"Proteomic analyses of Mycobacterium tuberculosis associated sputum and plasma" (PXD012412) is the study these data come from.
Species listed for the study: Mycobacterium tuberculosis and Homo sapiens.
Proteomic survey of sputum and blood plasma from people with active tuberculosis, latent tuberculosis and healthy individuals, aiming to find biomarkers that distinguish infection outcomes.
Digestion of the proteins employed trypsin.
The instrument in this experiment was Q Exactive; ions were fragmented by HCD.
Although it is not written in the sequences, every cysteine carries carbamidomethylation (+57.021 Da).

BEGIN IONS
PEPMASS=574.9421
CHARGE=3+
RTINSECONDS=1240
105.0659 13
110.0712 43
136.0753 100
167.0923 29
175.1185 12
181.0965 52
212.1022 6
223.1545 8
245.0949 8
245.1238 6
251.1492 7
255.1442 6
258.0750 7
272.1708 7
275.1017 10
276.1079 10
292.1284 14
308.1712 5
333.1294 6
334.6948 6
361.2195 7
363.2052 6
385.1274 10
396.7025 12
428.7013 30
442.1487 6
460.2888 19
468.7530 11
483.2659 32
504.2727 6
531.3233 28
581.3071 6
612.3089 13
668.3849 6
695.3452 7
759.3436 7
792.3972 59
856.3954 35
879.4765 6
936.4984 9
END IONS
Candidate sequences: unidentified
Measured neutral mass: 1721.804 Da